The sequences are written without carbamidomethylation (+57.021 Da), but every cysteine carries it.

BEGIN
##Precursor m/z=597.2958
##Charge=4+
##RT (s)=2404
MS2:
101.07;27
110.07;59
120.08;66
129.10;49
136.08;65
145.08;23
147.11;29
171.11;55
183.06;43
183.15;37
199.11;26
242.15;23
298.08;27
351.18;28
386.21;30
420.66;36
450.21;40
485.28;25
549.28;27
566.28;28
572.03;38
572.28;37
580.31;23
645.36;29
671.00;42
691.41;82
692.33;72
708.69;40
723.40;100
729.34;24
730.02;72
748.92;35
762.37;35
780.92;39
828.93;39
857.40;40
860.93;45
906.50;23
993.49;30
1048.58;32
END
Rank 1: TPLCGHCN(+0.98)NVIRGPFLVAM(+15.99)GR, 0.85; or something else, 0.15
Mods: deamidation on N8 and oxidation on M19 | Chemical formula: C101H164N32O29S3 | Calculated monoisotopic mass: 2385.1504 Da | Error: +1.5 ppm | Bond coverage: 8 of 20 | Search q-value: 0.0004 | Protein match: LIM domain-binding protein 3 (LDB3, O75112) | Protein positions: 548-568 | Taxon: Homo sapiens | Neutral mass: 2385.154 Da
What each peak is: imm H (110.07), imm F (120.08), a2 (171.11), b2 (199.11), y4-CH4SO (386.21), y4 (450.21), y5-CH4SO (485.28), y5 (549.28), y20 4+ (572.03), y20 4+ isotope (572.28), y13-CH4SO 2+ (691.41), y18 3+ (692.33), y13 2+ (723.40), y19 3+ (730.02), y14-CH4SO 2+ (748.92), y20 3+ (762.37), y14 2+ (780.92), y15-CH4SO 2+ (828.93), y15 2+ (860.93)

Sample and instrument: In terms of species, the sample is from Homo sapiens. Sample details: material: right atrium biopsy; clinical group: mitral valve regurgitation; fraction: 7. The protease used was trypsin. Run on Q Exactive, fragmented with HCD.